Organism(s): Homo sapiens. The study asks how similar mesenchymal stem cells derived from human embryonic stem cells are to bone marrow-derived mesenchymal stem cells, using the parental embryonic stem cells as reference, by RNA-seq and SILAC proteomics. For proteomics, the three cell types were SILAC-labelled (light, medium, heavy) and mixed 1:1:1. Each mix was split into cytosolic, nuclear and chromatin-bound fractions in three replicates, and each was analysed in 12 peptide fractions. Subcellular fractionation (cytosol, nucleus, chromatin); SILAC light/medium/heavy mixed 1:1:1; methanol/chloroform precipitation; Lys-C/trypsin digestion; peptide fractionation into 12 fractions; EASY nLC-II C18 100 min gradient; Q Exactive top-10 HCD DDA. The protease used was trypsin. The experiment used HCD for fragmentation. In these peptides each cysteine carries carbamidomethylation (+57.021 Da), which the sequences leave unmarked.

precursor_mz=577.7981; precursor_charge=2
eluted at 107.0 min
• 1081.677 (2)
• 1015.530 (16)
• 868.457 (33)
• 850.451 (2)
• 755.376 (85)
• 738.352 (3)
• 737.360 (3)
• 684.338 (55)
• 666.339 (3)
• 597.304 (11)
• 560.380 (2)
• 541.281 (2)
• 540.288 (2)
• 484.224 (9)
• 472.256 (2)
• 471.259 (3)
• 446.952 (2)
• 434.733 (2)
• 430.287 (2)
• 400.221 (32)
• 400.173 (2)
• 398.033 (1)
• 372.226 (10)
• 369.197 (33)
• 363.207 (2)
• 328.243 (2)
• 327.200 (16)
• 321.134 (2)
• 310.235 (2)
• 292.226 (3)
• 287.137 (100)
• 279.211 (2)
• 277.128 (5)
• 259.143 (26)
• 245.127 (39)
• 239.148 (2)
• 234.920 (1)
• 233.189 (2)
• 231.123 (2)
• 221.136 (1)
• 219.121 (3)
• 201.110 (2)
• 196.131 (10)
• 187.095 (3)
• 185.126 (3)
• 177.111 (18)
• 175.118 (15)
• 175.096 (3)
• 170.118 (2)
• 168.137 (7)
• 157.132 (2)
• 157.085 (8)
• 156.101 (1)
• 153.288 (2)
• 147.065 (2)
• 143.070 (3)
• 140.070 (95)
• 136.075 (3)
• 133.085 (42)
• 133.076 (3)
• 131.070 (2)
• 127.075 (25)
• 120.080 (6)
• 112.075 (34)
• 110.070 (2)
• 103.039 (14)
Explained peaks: {"y1 +R": 175.12, "y3 +GH": 369.20, "y4 +D": 484.22, "y5 +L": 597.30, "y6 +S": 684.34, "y7 +A": 755.38, "y8 +L": 868.46, "y8 2+": 434.73, "y9 +F": 1015.53, "b1 +[Acetyl]-P": 140.07, "b2 +F": 287.14, "b3 +L": 400.22, "b4 +A": 471.26, "y7-H2O": 737.36, "y7-NH3": 738.35, "y8-H2O": 850.45, "a1": 112.08, "a2": 259.14, "a3": 372.23, "internal LA-CO": 157.13, "internal LA": 185.13, "imm H": 110.07, "imm F": 120.08}
Matches:
1. [Acetyl]-PFLASLDGHR: 0.99
PTMs: acetylation on the N-terminus; Calculated mass: 1153.5880 Da; Explained intensity: 70%; Bonds covered: 8 of 9; Protein match: DDB1- and CUL4-associated factor 13 (DCAF13, Q9NV06); Residues: 57-66; Organism: Homo sapiens